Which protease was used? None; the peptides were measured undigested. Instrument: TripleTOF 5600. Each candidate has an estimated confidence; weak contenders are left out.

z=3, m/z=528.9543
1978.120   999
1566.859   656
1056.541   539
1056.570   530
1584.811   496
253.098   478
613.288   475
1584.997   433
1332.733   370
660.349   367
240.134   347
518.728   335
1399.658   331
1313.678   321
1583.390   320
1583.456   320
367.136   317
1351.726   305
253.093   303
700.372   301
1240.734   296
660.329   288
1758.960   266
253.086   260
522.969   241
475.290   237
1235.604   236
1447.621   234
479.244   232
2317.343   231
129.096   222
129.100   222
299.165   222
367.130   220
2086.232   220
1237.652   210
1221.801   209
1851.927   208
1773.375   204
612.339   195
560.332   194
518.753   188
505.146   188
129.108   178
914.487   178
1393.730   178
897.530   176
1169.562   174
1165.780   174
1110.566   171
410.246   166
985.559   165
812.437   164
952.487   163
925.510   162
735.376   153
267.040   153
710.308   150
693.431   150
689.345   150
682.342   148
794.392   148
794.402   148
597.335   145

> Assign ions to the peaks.
y4+ (475.290); y6+ +NA (660.349); y12+ (1332.733); b2+ +DH (253.093); b3+ +N (367.136); b5+ +FV (613.288); b7+ +KA (812.437); b8+ +I (925.510); b10+ +NA (1110.566); b11++ +I (612.339); b12+ +Q (1351.726); b7-H2O+ (794.392); precursor-H2O+++ (522.969)

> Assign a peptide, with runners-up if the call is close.
#1 DHNFVKAINAIQKS (0.99)

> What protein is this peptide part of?
Dipeptidyl peptidase 1 (CTSC, P53634), residues 171 to 184.

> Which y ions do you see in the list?
y4, y6 and y12.